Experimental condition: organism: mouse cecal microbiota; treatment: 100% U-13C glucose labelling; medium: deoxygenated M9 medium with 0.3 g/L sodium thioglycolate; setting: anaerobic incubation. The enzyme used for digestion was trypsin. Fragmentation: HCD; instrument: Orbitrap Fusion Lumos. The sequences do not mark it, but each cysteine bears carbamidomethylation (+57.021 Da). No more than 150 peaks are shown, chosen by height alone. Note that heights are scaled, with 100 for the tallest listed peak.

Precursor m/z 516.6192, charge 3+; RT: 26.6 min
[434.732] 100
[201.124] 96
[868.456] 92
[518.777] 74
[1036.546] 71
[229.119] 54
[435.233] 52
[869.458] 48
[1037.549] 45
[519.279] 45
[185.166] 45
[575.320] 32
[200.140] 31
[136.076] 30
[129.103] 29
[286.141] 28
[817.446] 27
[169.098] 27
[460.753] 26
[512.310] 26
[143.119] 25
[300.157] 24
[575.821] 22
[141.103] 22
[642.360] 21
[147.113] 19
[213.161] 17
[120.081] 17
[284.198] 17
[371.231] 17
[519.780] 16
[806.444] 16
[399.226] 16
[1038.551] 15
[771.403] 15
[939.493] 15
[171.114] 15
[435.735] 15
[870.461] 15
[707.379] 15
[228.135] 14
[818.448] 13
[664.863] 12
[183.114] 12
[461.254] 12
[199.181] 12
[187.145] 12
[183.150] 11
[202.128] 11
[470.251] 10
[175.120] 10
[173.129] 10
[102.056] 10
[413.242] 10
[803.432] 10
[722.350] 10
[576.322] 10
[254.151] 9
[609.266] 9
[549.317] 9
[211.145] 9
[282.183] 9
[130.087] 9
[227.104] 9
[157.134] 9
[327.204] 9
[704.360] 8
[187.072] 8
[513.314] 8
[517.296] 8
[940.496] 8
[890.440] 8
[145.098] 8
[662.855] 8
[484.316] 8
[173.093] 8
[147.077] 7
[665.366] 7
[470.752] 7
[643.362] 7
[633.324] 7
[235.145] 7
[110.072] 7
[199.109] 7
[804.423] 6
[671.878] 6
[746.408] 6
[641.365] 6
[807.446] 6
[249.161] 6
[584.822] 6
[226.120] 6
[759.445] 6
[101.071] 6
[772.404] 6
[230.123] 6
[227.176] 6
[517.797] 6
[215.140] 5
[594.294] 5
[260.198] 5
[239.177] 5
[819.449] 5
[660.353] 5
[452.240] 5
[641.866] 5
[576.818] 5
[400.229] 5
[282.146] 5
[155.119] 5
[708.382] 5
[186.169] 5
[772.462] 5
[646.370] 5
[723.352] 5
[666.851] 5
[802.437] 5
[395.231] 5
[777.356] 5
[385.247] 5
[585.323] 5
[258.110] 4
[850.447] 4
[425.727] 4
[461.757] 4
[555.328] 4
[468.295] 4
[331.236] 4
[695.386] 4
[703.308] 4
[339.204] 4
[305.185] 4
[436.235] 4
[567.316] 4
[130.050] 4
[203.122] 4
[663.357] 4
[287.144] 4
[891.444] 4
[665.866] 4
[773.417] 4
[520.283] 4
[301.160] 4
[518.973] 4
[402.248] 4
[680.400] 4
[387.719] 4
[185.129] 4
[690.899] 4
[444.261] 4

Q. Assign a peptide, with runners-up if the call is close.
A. {"VEGILPAPESSHAIK": 0.99}

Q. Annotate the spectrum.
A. y8²⁺ 434.732; a2 201.124; y8 868.456; y10²⁺ 518.777; y10 1036.546; b2 229.119; y8²⁺ isotope 435.233; y8 isotope 869.458; y10 isotope 1037.549; y10²⁺ isotope 519.279; y11²⁺ 575.320; y1-H2O 129.103; b3 286.141; int(PA) 169.098; b5 512.310; int(GI-CO) 143.119; int(EGI) 300.157; y11²⁺ isotope 575.821; int(PA-CO) 141.103; y6 642.360; y1 147.113; int(GIL) 284.198; a4 371.231; y10²⁺ 2nd isotope 519.780; b4 399.226; y10 2nd isotope 1038.551; y7 771.403; y9 939.493; int(GI) 171.114; y8²⁺ 2nd isotope 435.735; y8 2nd isotope 870.461; int(IL-CO) 199.181; int(LP-CO) 183.150; a2 isotope 202.128; y9²⁺ 470.251; immonium E 102.056; int(EGIL) 413.242; y11²⁺ 2nd isotope 576.322; int(PESSHA) 609.266; int(LP) 211.145; int(LPA) 282.183; y1-NH3 130.087; int(PE) 227.104; int(AI-CO) 157.134; int(EG) 187.072; b5 isotope 513.314; y9 isotope 940.496; a5 484.316; y9²⁺ isotope 470.752; y6 isotope 643.362; immonium H 110.072; int(PE-CO) 199.109; b8-H2O 759.445; y7 isotope 772.404; b2 isotope 230.123; int(IL) 227.176; y2 260.198; b4 isotope 400.229; int(EGI-H2O) 282.146; y8-H2O 850.447; y8-H2O²⁺ 425.727; y5 555.328; y4 468.295; y3 331.236; y8²⁺ 3rd isotope 436.235; b3 isotope 287.144; y10²⁺ 3rd isotope 520.283; int(EGI) isotope 301.160; b7 680.400; int(AI) 185.129

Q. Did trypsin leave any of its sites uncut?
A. No missed cleavages.

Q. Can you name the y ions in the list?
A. y1, y2, y3, y4, y5, y6, y7, y8, y9, y10 and y11.

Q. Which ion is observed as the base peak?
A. m/z 434.732: y8²⁺, the last 8 residues (PESSHAIK), charge 2+.